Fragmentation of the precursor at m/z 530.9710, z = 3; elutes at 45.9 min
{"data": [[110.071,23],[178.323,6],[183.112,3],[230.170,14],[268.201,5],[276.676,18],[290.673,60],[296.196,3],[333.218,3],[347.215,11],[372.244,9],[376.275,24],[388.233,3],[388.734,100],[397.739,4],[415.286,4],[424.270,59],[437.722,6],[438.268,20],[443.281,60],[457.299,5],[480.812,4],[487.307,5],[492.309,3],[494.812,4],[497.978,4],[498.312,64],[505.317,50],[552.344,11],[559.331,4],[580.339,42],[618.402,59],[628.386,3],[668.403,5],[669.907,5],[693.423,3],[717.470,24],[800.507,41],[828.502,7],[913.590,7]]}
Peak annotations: 376.275 [y1] | 505.317 [y2] | 618.402 [y3] | 717.470 [y4] | 372.244 [b2] | 443.281 [b3] | 580.339 [b4] | 290.673 [b4²⁺] | 693.423 [b5] | 347.215 [b5²⁺] | 437.722 [b6²⁺] | 487.307 [y2-H2O] | 800.507 [y5-H3PO4] | 913.590 [y6-H3PO4] | 457.299 [y6-H3PO4²⁺] | 388.734 [b6-H3PO4²⁺] | 438.268 [b7-H3PO4²⁺] | 494.812 [b8-H3PO4²⁺] | 559.331 [b9-H3PO4²⁺] | 415.286 [a3] | 552.344 [a4] | 498.312 [parent-H3PO4³⁺] | 110.071 [immonium H] | 230.170 [tag ion]
ID: [TMT6plex]-AAAHLT[Phospho]VIEK[TMT6plex] - 0.99
Calculated mass: 1589.8948 Da | Error: -2.3 ppm | Matched intensity: 83% | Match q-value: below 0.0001 | Protein match: Titin (Ttn, A2ASS6) | Species: Mus musculus | Measured neutral mass: 1589.891 Da | Order not shown by the fragments: A1-A2

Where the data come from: Sample species: Mus musculus. Protease: trypsin. The instrument used was Orbitrap Fusion Lumos.